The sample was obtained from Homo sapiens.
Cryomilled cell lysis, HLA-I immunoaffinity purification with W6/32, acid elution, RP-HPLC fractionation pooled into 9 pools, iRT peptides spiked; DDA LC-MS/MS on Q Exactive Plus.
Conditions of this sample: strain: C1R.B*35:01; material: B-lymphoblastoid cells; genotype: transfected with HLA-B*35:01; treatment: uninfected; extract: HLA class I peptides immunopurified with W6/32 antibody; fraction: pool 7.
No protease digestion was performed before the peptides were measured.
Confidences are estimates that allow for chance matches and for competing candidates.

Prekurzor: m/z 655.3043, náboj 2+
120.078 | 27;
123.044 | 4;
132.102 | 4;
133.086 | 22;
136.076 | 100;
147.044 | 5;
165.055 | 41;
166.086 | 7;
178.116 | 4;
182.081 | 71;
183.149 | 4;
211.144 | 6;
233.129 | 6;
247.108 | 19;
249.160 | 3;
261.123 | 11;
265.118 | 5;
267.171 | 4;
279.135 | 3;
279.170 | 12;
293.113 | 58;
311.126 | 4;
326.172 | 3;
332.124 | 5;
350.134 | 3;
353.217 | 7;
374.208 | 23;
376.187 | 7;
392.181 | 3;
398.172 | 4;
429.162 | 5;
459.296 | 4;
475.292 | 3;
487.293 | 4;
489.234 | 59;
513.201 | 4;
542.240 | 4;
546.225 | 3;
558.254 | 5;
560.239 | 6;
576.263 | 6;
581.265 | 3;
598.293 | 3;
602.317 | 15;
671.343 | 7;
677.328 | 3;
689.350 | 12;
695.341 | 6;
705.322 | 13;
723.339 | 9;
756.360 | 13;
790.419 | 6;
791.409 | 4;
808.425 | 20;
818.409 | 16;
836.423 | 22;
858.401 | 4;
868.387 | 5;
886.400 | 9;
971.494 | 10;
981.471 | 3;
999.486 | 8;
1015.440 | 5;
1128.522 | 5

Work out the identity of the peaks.
182.081 -> y1 | 311.126 -> y2 | 211.144 -> b2 | 374.208 -> b3 | 487.293 -> b4 | 602.317 -> b5 | 689.350 -> b6 | 836.423 -> b7 | 999.486 -> b8 | 1128.522 -> b9 | 293.113 -> y2-H2O | 671.343 -> b6-H2O | 818.409 -> b7-H2O | 981.471 -> b8-H2O | 183.149 -> a2 | 459.296 -> a4 | 808.425 -> a7 | 971.494 -> a8 | 233.129 -> int PY-CO | 261.123 -> int PY | 332.124 -> int DSF-H2O | 350.134 -> int DSF | 392.181 -> int YLD | 398.172 -> int SFY | 489.234 -> int PYLD | 513.201 -> int DSFY | 576.263 -> int PYLDS | 723.339 -> int PYLDSF | 136.076 -> immonium Y

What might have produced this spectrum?
LPYLDSFYEY
Estimated probability: 99%